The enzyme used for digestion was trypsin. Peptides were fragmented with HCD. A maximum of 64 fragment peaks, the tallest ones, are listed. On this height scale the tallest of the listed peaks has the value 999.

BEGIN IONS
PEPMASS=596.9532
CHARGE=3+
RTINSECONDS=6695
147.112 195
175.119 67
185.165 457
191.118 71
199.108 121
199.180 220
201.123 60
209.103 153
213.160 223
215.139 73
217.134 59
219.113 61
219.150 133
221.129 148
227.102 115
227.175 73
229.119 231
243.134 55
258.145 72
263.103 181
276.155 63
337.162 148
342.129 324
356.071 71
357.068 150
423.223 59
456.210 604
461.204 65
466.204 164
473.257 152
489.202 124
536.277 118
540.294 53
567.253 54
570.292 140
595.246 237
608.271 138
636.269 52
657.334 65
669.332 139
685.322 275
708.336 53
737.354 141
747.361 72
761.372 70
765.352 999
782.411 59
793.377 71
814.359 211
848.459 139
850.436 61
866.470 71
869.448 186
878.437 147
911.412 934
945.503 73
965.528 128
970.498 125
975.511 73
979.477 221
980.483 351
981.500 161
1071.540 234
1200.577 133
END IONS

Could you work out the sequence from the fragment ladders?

Precursor at m/z 596.9532 and 3+, hence neutral mass 1787.838 Da.

Starting from water plus a proton (19.018), the y series reads from the C-terminus:
y1 147.112: +128.094 = K
y2 276.155: +129.043 = E
y3 423.223: +147.068 = F
y4 570.292: +147.069 = F
y5 685.322: +115.030 = D
y6 814.359: +129.037 = E
y7 911.412: +97.053 = P
Interval from the last y ion to the full peptide (MH+): 877.43 = a stretch of undetermined residues

b-ion ladder, read starting at the N-terminus, from a single proton (1.007):
b2 209.103: +208.096 = possibly A + H (order not shown)
b3 337.162: +128.059 = Q
b4 466.204: +129.042 = E
b5 595.246: +129.042 = E
b6 708.336: +113.090 = L/I
b7 765.352: +57.016 = G
b8 878.437: +113.085 = L/I

Partial sequence: (208.096 Da)QEELGLPEDFFEK. Read L as L or I.

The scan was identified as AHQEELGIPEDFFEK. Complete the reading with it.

- AH: calculated 208.096, observed 208.096
The peptide's calculated mass is 1787.837 Da.

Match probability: 99%
Marked peaks:
147.112	y1
199.108	int(PE-CO)
209.103	b2
215.139	int(EL-CO)
227.102	int(PE)
243.134	int(EL)
258.145	y2-H2O
263.103	int(DF)
276.155	y2
337.162	b3
342.129	int(PED)
423.223	y3
456.210	y7++
466.204	b4
567.253	a5
570.292	y4
595.246	b5
636.269	int(PEDFF)
685.322	y5
708.336	b6
737.354	a7
765.352	b7
814.359	y6
850.436	a8
878.437	b8
911.412	y7
Probable second peptide in the scan: IDFVLETTSIEHVER [z=3] - y1 175.119, b2 229.119, y5 669.332, y6 782.411, y7 869.448, y8 970.498, y9 1071.540, y10 1200.577